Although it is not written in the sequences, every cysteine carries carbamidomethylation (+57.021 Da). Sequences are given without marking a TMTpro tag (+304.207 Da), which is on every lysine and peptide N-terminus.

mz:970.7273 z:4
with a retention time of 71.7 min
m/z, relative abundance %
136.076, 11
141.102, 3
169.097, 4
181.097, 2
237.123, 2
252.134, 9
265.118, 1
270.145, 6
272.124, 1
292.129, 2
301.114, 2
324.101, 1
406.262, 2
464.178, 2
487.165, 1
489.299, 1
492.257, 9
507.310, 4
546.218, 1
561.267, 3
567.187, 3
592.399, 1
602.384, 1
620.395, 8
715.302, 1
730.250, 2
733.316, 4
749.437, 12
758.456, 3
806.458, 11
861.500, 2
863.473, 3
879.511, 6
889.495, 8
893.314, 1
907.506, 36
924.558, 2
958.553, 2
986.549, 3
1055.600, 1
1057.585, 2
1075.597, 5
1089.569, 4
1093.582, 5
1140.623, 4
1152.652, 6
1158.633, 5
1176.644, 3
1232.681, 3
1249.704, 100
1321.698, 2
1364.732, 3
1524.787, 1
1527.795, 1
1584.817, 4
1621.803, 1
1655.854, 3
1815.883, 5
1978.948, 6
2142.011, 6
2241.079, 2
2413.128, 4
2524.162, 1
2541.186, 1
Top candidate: TTLEGTPATYQGDVYYCAGYDPPMKPYGR 0.99
Modified residues: only the fixed ones; Formula: C162[13C]14H261N37[15N]4O53S2; Mass error: +0.5 ppm; Intensity explained: 90%
Ions assigned: 136.076 = Y immonium, 141.102 = internal-PA-CO, 169.097 = internal-PA, 237.123 = internal-TY-CO, 252.134 = internal-TPA-H2O, 265.118 = internal-TY, 270.145 = internal-TPA, 272.124 = internal-GDV, 292.129 = internal-YQ, 301.114 = internal-QGD, 324.101 = internal-YC, 406.262 = b1, 464.178 = internal-YQGD, 487.165 = internal-YYC, 489.299 = b2-H2O, 492.257 = y4, 507.310 = b2, 561.267 = internal-PATYQ, 592.399 = a3, 602.384 = b3-H2O, 620.395 = b3, 749.437 = b4, 758.456 = internal-PPMK, 806.458 = b5, 879.511 = a6, 889.495 = b6-H2O, 907.506 = b6, 924.558 = y5, 986.549 = b7-H2O, 1055.600 = y6, 1057.585 = b8-H2O, 1075.597 = b8, 1152.652 = y7, 1158.633 = b9-H2O, 1176.644 = b9, 1232.681 = y8-NH3, 1249.704 = y8, 1321.698 = b10-H2O, 1364.732 = y9, 1524.787 = b12, 1527.795 = y10, 1584.817 = y11, 1621.803 = b13-H2O, 1655.854 = y12, 1815.883 = y13, 1978.948 = y14, 2142.011 = y15, 2241.079 = y16, 2413.128 = y18, 2524.162 = y19-NH3, 2541.186 = y19

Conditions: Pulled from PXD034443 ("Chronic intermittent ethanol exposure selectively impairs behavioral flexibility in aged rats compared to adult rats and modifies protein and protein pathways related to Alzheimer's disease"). Origin (species): Rattus norvegicus. Enzyme: trypsin. Tandem mass spectra were obtained on Q Exactive HF.